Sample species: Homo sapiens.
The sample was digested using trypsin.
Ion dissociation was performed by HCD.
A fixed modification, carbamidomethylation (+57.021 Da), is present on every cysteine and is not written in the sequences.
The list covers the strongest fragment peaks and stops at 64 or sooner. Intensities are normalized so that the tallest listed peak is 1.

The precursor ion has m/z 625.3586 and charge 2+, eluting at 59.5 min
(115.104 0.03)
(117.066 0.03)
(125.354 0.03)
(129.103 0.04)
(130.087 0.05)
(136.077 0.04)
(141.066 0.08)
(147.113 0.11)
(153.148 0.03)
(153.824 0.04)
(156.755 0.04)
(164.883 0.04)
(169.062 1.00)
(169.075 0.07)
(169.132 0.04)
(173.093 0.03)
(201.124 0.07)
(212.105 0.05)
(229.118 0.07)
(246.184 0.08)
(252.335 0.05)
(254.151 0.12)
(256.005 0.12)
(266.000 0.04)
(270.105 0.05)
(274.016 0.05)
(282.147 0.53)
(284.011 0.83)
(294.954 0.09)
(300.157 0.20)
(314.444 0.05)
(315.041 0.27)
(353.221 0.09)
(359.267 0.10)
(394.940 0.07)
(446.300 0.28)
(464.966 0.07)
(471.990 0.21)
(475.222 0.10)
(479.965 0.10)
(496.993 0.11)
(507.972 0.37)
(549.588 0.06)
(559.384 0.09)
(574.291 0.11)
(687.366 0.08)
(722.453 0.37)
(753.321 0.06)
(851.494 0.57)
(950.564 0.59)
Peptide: [Acetyl]-SGIVEYLSLVK, probability 0.99
Mods: acetylation on the N-terminus
Matched intensity: 55%
Protein: DNA primase small subunit (PRIM1, P49642)
Position in protein: 183-193
Precursor neutral mass: 1248.703 Da
What each peak is: {"169.062": "b2-H2O+", "950.564": "y8+", "851.494": "y7+", "282.147": "b3-H2O+", "722.453": "y6+", "446.300": "y4+", "300.157": "b3+", "147.113": "y1+", "359.267": "y3+", "353.221": "y6-NH3++", "559.384": "y5+", "246.184": "y2+", "229.118": "int(VE)", "201.124": "int(LS)", "130.087": "y1-NH3+", "136.077": "imm. Y", "129.103": "y1-H2O+"}